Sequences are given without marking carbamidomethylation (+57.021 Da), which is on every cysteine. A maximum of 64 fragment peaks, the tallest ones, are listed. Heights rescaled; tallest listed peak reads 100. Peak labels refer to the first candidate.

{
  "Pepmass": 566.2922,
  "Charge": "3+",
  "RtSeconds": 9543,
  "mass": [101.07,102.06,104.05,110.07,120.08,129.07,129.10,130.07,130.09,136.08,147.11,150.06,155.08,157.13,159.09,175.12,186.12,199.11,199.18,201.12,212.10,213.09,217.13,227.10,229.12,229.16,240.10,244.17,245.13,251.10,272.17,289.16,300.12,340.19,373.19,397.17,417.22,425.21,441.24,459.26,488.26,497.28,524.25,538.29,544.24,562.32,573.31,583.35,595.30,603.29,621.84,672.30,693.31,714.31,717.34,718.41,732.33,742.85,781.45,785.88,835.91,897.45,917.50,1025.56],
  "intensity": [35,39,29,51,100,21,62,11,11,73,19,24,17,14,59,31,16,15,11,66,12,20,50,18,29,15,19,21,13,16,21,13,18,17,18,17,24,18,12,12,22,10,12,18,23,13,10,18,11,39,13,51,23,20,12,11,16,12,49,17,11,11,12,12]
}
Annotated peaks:
101.07	imm. Q
102.06	imm. E
120.08	imm. F
129.10	y1-H2O
130.09	y1-NH3
147.11	y1
244.17	y2
300.12	b3
340.19	internal-PEI
373.19	internal-PFQ
397.17	b4
425.21	internal-PTPE
538.29	internal-PTPEI
544.24	b5
583.35	y5
672.30	b6
781.45	y7
Proposed sequence: PSDPFQPFPTPEIPK
ID confidence: 0.99
Other possibilities: none
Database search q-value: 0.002

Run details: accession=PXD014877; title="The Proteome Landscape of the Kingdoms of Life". The enzyme used for digestion was trypsin. Fragmentation was carried out by HCD, with Q Exactive as the instrument.